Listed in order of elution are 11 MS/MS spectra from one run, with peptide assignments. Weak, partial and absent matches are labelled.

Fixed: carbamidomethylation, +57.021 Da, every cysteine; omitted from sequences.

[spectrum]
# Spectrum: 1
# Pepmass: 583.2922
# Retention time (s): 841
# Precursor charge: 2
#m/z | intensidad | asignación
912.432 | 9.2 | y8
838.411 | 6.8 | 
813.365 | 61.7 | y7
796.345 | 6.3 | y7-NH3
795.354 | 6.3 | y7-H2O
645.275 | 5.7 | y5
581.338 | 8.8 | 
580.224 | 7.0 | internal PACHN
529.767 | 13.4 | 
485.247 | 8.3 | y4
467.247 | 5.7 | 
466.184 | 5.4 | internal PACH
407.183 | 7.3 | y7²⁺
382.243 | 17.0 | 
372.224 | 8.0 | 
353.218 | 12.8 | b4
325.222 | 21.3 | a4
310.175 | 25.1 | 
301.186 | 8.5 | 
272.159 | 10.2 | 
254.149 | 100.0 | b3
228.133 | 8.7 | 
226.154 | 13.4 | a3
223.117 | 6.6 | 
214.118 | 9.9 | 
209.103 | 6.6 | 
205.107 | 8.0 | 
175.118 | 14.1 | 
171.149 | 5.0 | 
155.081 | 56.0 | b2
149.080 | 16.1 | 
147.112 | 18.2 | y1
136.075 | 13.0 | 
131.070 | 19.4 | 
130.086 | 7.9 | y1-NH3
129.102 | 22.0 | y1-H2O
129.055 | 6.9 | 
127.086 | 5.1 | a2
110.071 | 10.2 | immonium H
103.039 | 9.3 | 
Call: PGVVPACHNSK - secure
Protein's organism: Homo sapiens

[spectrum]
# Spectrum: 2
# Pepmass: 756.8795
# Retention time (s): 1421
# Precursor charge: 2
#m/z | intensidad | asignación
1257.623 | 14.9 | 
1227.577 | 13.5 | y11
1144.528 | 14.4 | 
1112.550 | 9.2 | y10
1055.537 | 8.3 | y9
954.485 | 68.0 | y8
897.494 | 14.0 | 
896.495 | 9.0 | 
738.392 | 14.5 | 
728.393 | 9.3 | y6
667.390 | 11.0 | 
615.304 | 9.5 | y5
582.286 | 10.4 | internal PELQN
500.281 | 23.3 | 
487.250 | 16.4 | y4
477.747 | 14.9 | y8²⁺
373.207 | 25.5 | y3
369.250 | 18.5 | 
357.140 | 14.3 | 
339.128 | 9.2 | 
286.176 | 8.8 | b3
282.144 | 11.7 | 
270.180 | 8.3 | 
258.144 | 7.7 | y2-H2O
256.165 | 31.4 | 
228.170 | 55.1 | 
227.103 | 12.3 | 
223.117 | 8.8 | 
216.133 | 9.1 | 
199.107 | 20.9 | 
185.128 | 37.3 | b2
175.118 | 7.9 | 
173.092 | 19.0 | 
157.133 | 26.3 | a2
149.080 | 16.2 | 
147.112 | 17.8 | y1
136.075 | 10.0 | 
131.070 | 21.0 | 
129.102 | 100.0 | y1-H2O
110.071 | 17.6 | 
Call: IATN[+0.9840]GTPELQNPEK - secure

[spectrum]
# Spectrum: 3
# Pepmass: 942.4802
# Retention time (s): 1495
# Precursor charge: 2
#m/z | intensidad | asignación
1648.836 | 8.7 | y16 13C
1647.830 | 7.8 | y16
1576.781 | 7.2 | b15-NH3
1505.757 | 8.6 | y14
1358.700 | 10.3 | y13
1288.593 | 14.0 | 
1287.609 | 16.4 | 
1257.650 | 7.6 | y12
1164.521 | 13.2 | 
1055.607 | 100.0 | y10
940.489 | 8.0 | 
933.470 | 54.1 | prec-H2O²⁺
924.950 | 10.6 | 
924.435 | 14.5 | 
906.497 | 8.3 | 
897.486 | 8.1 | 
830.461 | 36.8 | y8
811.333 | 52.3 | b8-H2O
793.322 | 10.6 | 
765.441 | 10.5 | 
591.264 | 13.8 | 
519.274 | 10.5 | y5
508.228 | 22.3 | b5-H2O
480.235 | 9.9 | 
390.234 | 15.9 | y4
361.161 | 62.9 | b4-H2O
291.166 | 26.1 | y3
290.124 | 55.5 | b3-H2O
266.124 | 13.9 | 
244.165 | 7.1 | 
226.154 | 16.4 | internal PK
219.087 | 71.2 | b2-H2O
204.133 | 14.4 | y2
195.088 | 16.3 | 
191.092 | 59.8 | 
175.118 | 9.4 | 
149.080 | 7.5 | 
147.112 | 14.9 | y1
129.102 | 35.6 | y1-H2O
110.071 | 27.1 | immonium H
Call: [+42.0106]-GHAAFTSDPKPTIEVSGK - secure
Protein's organism: Homo sapiens

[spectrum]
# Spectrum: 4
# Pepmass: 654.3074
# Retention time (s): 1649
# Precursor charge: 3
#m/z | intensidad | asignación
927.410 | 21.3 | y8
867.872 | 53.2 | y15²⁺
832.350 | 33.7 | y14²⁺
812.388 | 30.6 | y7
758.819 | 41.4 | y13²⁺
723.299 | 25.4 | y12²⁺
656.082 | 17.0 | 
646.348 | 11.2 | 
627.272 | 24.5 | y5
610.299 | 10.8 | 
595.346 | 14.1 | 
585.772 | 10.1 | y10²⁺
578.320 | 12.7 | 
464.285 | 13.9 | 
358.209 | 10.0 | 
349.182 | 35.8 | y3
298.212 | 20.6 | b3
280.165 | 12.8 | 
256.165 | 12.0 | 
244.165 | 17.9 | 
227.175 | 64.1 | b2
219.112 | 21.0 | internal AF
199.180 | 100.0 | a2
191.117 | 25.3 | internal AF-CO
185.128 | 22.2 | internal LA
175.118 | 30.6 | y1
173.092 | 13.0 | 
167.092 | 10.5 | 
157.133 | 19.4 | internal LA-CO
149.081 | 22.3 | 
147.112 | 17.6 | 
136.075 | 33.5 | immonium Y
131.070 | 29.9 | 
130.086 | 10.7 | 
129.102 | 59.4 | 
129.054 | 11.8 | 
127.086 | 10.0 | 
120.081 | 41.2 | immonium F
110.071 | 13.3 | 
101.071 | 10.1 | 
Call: LLAFACDDKDGKYDSSR - secure
Protein's organism: Homo sapiens

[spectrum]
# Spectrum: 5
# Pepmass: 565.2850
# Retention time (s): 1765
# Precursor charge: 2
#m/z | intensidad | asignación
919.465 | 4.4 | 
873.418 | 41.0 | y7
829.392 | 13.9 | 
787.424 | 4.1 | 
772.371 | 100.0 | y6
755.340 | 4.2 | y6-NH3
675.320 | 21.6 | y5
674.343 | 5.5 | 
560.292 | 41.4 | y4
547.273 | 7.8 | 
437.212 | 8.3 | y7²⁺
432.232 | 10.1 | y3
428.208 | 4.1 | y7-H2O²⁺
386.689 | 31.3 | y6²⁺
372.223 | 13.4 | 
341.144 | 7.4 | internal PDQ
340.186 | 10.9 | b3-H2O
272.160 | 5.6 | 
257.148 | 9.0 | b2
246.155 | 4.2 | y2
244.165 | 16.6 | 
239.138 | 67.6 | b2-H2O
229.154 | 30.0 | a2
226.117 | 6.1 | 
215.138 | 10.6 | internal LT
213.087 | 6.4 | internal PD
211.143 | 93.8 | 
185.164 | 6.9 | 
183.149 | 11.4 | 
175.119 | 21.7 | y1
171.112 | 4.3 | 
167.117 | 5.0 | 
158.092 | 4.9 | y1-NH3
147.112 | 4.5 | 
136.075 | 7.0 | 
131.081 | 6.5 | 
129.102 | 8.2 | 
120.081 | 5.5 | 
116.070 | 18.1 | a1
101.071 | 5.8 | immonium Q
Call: [+42.0106]-TLTPDQWAR - secure
Protein's organism: Homo sapiens

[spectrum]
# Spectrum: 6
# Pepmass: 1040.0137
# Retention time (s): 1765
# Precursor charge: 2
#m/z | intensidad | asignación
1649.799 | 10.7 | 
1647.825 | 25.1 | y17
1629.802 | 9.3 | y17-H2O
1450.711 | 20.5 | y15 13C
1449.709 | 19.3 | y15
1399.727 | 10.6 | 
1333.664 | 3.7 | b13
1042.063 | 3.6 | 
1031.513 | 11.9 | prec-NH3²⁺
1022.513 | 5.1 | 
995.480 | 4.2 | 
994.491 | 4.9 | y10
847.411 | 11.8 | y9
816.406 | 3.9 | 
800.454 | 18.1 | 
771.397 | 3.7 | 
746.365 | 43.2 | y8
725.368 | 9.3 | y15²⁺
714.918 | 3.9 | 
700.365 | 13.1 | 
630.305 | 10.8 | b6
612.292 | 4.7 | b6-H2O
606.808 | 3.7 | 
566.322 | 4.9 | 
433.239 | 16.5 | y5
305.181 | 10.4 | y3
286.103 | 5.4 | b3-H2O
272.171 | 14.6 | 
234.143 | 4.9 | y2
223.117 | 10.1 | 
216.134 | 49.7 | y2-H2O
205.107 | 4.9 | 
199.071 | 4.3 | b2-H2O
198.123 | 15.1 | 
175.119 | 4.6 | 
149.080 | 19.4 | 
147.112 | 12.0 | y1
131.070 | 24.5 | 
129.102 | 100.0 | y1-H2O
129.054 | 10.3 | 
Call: DTSKPTPGTSLFTPSEGAASK - probable
Protein's organism: Homo sapiens

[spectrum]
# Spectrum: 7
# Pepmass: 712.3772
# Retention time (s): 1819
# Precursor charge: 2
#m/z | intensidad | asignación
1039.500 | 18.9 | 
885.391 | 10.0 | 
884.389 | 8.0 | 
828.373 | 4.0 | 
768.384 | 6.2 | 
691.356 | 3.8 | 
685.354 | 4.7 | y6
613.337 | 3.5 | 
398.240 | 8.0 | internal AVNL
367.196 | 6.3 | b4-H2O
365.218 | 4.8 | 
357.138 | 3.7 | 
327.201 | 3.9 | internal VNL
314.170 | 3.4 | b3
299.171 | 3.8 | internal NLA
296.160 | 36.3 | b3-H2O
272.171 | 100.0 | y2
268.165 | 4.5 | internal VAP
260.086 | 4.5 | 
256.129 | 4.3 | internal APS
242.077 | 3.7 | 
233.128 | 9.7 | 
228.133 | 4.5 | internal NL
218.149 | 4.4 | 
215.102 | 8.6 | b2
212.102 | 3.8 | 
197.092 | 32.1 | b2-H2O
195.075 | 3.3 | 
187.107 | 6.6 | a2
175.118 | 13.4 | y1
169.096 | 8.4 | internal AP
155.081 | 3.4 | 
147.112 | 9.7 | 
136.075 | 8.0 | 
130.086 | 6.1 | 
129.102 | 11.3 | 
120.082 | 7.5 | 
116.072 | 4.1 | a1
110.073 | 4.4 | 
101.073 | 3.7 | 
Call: [+42.0106]-TAVAPSAVNLADPR - probable
Protein's organism: Homo sapiens

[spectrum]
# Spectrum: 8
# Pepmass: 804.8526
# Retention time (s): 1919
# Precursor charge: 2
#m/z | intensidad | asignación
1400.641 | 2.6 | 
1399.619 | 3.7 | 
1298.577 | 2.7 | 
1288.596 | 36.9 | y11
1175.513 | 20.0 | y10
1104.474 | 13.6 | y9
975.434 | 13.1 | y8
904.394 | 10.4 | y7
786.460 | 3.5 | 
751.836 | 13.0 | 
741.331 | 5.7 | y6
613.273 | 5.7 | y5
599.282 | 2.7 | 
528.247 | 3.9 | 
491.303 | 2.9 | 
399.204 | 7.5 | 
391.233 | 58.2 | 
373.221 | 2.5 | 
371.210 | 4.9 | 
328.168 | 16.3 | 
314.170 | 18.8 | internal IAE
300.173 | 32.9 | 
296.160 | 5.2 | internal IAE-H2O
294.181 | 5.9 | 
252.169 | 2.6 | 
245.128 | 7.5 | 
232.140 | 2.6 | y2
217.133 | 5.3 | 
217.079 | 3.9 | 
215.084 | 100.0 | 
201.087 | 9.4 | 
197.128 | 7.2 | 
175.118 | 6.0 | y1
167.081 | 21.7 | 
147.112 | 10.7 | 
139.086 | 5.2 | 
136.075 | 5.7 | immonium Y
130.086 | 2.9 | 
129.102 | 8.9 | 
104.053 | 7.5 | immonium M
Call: [+42.0106]-MM[+15.9949]IAEAYQSMYGR - uncertain or [+42.0106]-M[+15.9949]MIAEAYQSMYGR - outside chance
Protein's organism: Homo sapiens

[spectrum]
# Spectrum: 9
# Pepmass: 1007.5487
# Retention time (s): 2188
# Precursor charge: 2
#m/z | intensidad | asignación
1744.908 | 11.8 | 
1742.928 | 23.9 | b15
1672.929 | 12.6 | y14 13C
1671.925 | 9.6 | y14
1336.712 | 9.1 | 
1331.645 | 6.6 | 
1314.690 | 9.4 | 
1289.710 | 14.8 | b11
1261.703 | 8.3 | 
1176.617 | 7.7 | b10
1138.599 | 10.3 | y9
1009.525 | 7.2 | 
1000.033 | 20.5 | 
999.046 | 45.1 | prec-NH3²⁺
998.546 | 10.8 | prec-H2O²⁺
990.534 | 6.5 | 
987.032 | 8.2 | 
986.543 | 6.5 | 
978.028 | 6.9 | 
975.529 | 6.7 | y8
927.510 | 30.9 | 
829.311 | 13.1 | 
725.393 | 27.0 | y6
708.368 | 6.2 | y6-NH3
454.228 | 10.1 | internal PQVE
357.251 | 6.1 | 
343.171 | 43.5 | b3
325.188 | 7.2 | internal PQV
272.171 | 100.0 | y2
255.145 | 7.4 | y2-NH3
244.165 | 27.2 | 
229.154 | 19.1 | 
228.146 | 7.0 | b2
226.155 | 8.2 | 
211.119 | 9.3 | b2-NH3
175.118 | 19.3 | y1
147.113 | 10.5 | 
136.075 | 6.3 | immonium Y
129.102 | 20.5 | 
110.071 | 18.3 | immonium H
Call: ARDHGLLIYHIPQVEPR - secure
Protein's organism: Homo sapiens

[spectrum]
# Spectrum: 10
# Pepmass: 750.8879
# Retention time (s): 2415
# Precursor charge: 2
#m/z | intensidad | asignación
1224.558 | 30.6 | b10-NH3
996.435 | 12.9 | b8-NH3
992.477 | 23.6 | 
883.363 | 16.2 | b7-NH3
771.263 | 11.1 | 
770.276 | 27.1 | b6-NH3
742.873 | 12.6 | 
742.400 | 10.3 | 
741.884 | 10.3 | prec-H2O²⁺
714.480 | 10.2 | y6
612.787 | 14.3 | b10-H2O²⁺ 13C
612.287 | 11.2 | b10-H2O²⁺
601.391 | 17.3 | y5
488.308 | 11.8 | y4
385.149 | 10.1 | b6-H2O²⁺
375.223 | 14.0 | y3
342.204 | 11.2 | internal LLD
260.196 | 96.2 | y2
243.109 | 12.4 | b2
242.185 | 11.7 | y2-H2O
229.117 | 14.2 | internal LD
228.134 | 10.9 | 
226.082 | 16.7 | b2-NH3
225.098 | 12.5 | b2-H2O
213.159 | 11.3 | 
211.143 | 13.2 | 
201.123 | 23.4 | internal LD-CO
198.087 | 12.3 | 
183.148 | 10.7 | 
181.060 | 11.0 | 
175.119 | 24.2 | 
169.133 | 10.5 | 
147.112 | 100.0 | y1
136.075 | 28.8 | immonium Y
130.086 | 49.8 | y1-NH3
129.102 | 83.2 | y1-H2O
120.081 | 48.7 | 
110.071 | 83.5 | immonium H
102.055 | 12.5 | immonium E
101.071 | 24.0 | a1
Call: QNN[+0.9840]EYHILLDIK - secure
Protein's organism: Homo sapiens

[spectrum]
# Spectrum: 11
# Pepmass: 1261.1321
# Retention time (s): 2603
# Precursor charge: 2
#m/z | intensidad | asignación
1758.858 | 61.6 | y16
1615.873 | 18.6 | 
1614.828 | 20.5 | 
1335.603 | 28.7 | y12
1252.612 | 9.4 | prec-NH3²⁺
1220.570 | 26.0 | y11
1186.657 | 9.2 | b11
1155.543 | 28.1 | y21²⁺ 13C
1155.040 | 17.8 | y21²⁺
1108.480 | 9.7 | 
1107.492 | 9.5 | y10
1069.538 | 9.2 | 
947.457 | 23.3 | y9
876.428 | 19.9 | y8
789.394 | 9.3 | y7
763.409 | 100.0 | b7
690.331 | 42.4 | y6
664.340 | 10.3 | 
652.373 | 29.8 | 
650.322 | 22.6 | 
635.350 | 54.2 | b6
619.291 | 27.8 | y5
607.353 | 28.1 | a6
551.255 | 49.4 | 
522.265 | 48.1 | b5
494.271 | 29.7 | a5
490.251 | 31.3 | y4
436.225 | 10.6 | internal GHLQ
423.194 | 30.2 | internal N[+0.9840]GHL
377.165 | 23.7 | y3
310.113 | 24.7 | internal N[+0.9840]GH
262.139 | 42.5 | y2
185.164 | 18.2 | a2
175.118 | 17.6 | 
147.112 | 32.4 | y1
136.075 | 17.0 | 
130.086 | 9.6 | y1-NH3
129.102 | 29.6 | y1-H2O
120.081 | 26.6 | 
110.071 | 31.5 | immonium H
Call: IVN[+0.9840]GHLQPNLVDLCASVAELDDK - secure
Protein's organism: Homo sapiens

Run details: Source organism: Homo sapiens. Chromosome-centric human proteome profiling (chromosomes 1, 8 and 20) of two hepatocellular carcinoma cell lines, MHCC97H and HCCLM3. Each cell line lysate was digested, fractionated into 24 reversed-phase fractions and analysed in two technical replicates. Experimental condition: run type: fraction series; strain: MHCC97H; material: cells; health: hepatocellular carcinoma; method: Q Exactive, data-dependent LC-MS/MS. Fragmentation used: HCD.